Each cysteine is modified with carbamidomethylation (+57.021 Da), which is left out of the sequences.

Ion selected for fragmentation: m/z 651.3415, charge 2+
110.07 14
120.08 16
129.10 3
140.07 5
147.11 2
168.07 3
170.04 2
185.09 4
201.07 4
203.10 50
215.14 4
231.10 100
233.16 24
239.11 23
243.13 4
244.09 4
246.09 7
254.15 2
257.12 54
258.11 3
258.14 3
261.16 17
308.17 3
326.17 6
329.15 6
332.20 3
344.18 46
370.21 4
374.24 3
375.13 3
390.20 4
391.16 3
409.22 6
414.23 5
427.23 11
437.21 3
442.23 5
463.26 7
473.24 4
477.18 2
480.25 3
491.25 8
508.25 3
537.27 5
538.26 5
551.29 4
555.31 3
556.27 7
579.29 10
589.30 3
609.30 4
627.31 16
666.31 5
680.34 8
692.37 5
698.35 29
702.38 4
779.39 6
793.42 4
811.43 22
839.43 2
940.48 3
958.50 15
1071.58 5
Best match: TELFIAAEGIHT
Certainty: near certain
Alternative assignments: -
Molecular formula: C59H92N14O19
Calculated monoisotopic mass: 1300.6663 Da
Mass error: +1.6 ppm
Bond coverage: 9 of 11
Residues whose order the peaks leave open: T1-E2, H11-T12
Matched peaks:
110.07 14 immonium H
120.08 16 immonium F
129.10 3 unassigned
140.07 5 unassigned
147.11 2 unassigned
168.07 3 unassigned
170.04 2 unassigned
185.09 4 unassigned
201.07 4 unassigned
203.10 50 a(2)
215.14 4 internal-EL-CO
231.10 100 b(2)
233.16 24 internal-LF-CO
239.11 23 y(2)-H2O
243.13 4 internal-EL
244.09 4 unassigned
246.09 7 unassigned
254.15 2 unassigned
257.12 54 y(2)
258.11 3 internal-AEG
258.14 3 unassigned
261.16 17 internal-LF
308.17 3 internal-GIH
326.17 6 b(3)-H2O
329.15 6 internal-AAEG
332.20 3 internal-FIA
344.18 46 b(3)
370.21 4 y(3)
374.24 3 internal-LFI
375.13 3 unassigned
390.20 4 internal-ELF
391.16 3 unassigned
409.22 6 y(4)-H2O
414.23 5 unassigned
427.23 11 y(4)
437.21 3 internal-EGIH
442.23 5 unassigned
463.26 7 a(4)
473.24 4 b(4)-H2O
477.18 2 unassigned
480.25 3 unassigned
491.25 8 b(4)
508.25 3 unassigned
537.27 5 unassigned
538.26 5 y(5)-H2O
551.29 4 unassigned
555.31 3 unassigned
556.27 7 y(5)
579.29 10 unassigned
589.30 3 unassigned
609.30 4 y(6)-H2O
627.31 16 y(6)
666.31 5 unassigned
680.34 8 y(7)-H2O
692.37 5 unassigned
698.35 29 y(7)
702.38 4 unassigned
779.39 6 unassigned
793.42 4 y(8)-H2O
811.43 22 y(8)
839.43 2 unassigned
940.48 3 unassigned
958.50 15 y(9)
1071.58 5 y(10)

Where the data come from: Sample origin: Homo sapiens. Sample details: clinical group: histologically normal; time: adult; material: B cells; extract: basic reversed-phase peptide fractionation; method: basic reversed-phase fractionation, LTQ Orbitrap Elite; fraction: 09. Method used for fragmentation: HCD.